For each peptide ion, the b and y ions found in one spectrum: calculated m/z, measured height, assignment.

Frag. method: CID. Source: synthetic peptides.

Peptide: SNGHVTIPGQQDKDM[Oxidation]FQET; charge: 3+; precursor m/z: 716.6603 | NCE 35
249.108 3 y2+
377.167 3 y3+
495.231 4 b5+
496.251 5 b10++
515.213 1 y8++
524.235 3 y4+
560.281 7 b11++
579.243 3 y9++
596.279 7 b6+
617.794 4 b12++
643.272 8 y10++
671.271 16 y5+
671.783 20 y11++
681.842 8 b13++
709.363 12 b7+
739.355 5 b14++
776.851 1 y13++
786.297 3 y6+
812.873 26 b15++
863.437 3 b9+
886.407 42 b16++
914.392 3 y7+
950.436 100 b17++
991.496 4 b10+
1014.958 31 b18++
1029.419 4 y8+
1157.478 1 y9+

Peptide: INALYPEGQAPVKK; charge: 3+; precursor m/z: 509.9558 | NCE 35
228.134 17 b2+
299.171 12 b3+
364.227 9 y7++
412.255 5 b4+
428.748 2 y8++
471.329 5 y4+
477.274 51 y9++
542.366 2 y5+
558.806 74 y10++
575.319 5 b5+
615.348 38 y11++
650.867 100 y12++
672.372 2 b6+
691.377 4 b13++
707.888 71 y13++
727.446 2 y7+
801.414 2 b7+
953.541 4 y9+

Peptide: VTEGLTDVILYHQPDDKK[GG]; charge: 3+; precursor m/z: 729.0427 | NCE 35
261.156 2 y1+
330.166 1 b3+
387.187 2 b4+
389.251 2 y2+
491.241 9 y7++
500.271 6 b5+
504.278 5 y3+
572.773 13 y8++
601.319 4 b6+
619.305 2 y4+
629.315 32 y9++
671.356 5 b12++
685.857 17 y10++
716.346 14 b7+
735.385 4 b13++
792.904 19 y12++
815.415 4 b8+
841.425 2 b15++
843.428 100 y13++
898.939 2 b16++
899.970 24 y14++
928.499 46 b9+
962.986 1 b17++
981.475 3 y7+
993.002 84 y16++
1041.583 2 b10+
1043.526 29 y17++
1144.538 1 y8+

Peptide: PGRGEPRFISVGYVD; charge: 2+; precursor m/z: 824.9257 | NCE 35
311.183 7 b3+
368.204 5 b4+
375.704 5 b7++
449.238 5 b8++
497.247 79 b5+
505.780 7 b9++
549.296 7 b10++
552.266 2 y5+
576.806 5 y10++
594.299 2 b6+
598.830 10 b11++
627.341 12 b12++
639.298 7 y6+
669.838 5 y12++
708.873 69 b13++
747.889 14 y13++
750.401 24 b7+
752.383 2 y7+
758.407 74 b14++
776.399 7 y14++
1152.605 100 y10+
1338.669 14 y12+

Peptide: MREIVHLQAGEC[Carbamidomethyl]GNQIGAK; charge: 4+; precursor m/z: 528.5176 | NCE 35
218.150 6 y2+
258.661 2 y5++
275.171 47 y3+
315.682 7 y6++
344.193 11 y7++
379.206 3 b10+++
388.255 38 y4+
422.220 21 b11+++
424.208 31 y8++
440.247 2 b7++
475.564 30 b12+++
488.729 4 y9++
494.909 11 y14+++
504.276 11 b8++
516.314 44 y5+
517.240 26 y10++
532.585 5 b14+++
539.795 14 b9++
568.306 26 b10++
575.272 100 b15+++
608.640 1 y17+++
612.966 69 b16+++
629.344 2 b5+
630.357 29 y6+
631.973 32 b17+++
632.827 82 b11++
655.652 29 b18+++
660.674 2 y18+++
687.378 46 y7+
712.842 48 b12++
741.353 22 b13++
766.403 1 b6+
798.375 10 b14++
847.409 4 y8+
862.404 28 b15++
947.457 2 b17++

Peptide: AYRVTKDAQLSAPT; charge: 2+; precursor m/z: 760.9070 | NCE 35
217.118 7 y2+
288.155 6 y3+
375.187 3 y4+
391.209 14 b3+
453.246 6 b8++
488.271 7 y5+
490.277 17 b4+
516.272 3 y10++
517.275 8 b9++
565.806 11 y11++
573.817 17 b10++
591.325 28 b5+
616.330 4 y6+
617.333 14 b11++
643.857 58 y12++
652.852 89 b12++
687.367 11 y7+
701.378 28 b13++
719.420 22 b6+
725.388 15 y13++
834.447 35 b7+
905.484 18 b8+
930.489 4 y9+
1031.537 3 y10+
1033.542 19 b9+
1130.605 6 y11+
1146.627 25 b10+
1233.659 17 b11+
1286.706 4 y12+
1304.696 100 b12+

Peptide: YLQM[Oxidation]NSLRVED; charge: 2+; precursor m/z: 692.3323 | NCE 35
263.087 3 y2+
277.155 3 b2+
362.156 5 y3+
405.213 4 b3+
511.758 20 b8++
518.257 19 y4+
552.249 4 b4+
554.259 23 y9++
561.292 24 b9++
610.801 4 y10++
625.814 100 b10++
631.341 7 y5+
666.292 3 b5+
718.373 7 y6+
753.324 2 b6+
832.416 7 y7+
866.408 6 b7+
979.451 10 y8+
1022.509 17 b8+
1107.510 6 y9+
1121.577 18 b9+